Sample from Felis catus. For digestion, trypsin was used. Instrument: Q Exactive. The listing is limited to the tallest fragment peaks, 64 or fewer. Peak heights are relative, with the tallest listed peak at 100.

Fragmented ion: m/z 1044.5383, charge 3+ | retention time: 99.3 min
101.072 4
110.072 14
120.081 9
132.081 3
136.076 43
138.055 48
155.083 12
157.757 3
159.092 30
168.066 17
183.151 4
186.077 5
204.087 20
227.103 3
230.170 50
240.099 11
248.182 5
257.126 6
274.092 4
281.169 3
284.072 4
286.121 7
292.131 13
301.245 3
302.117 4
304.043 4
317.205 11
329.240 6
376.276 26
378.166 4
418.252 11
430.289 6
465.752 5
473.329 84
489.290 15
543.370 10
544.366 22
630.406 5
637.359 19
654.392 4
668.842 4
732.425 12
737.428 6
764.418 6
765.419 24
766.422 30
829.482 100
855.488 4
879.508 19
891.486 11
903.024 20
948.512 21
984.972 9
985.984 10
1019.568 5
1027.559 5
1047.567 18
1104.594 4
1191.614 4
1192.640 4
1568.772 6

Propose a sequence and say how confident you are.
[TMT6plex]-VTISC[Carbamidomethyl]TGVGSYVDW[Oxidation]YQQIPGMAPK[TMT6plex] 0.98

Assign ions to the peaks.
* 376.276 = y1
* 473.329 = y2
* 544.366 = y3
* 732.425 = y5
* 829.482 = y6
* 329.240 = b1
* 430.289 = b2
* 543.370 = b3
* 630.406 = b4
* 891.486 = b6
* 948.512 = b7
* 1047.567 = b8
* 1104.594 = b9
* 1191.614 = b10
* 1568.772 = b13
* 301.245 = a1
* 155.083 = internal PG
* 257.126 = internal QQ
* 286.121 = internal PGM
* 292.131 = internal YQ
* 378.166 = internal YVD
* 101.072 = immonium Q
* 136.076 = immonium Y
* 159.092 = immonium W
* 230.170 = tag ion

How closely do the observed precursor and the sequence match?
The theoretical m/z is 1044.5364, which gives an error of +1.8 ppm.

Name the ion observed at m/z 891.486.
At m/z 891.486: b6, corresponding to the first 6 residues (VTISCT), charge 1+.

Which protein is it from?
Ig lambda variable (A0A291NHB2), residues 37 to 60 (other genes whose proteins hold it: 1).

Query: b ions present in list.
b1, b2, b3, b4, b6, b7, b8, b9, b10 and b13.